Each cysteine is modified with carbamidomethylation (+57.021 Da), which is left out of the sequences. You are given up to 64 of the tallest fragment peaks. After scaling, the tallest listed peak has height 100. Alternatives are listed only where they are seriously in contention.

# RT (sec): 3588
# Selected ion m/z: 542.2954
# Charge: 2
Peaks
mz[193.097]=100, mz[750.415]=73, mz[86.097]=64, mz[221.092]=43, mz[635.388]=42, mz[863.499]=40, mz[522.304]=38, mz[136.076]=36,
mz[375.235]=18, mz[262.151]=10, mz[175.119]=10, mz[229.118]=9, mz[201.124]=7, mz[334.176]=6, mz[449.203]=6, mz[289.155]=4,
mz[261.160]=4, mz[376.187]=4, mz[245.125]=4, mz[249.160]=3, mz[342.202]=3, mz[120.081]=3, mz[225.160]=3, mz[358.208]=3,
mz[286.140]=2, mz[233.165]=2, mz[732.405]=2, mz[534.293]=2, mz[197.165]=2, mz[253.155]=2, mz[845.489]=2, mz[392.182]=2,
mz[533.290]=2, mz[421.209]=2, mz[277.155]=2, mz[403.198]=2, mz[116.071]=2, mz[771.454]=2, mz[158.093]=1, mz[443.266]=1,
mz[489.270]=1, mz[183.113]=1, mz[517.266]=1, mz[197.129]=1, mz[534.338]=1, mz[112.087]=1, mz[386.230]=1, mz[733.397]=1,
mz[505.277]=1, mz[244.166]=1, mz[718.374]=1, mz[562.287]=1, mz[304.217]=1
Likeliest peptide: GYLDLFLSR - very high
PTMs: none; Error: +0.2 ppm; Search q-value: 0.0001; Protein: Sll0314 protein (sll0314, Q55648); Residues: 179-187; Taxon: Synechocystis sp.; Measured neutral mass: 1082.576 Da; Order not fixed by the main ion series: G1-Y2
Labelled peaks: 193.097 a2+, 750.415 y6+, 86.097 imm L/I, 221.092 b2+, 635.388 y5+, 863.499 y7+, 522.304 y4+, 136.076 imm Y, 375.235 y3+, 262.151 y2+, 175.119 y1+, 229.118 int. LD, 201.124 int. LS, 334.176 b3+, 449.203 b4+, 261.160 int. LF, 376.187 int. DLF, 245.125 y2-NH3+, 249.160 int. YL-CO, 342.202 int. LDL, 120.081 imm F, 358.208 y3-NH3+, 233.165 int. LF-CO, 732.405 y6-H2O+, 534.293 a5+, 845.489 y7-H2O+, 392.182 int. YLD, 533.290 prec-H2O++, 421.209 a4+, 277.155 int. YL, 158.093 y1-NH3+, 489.270 int. LDLF, 183.113 int. LS-H2O, 112.087 imm R-NH3, 505.277 y4-NH3+, 562.287 b5+

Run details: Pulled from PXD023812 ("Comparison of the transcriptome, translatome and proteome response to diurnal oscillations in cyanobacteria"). This sample is of Synechocystis sp. PCC 6803 substr. GT-I origin. Recorded for this sample: strain: PCC 6803 substrain GT-I; material: cells; medium: BG-11; setting: turbidostat photobioreactor, artificial day-night light regime, 7% CO2. Proteins were subjected to digestion with trypsin. Acquired on Q Exactive HF with HCD.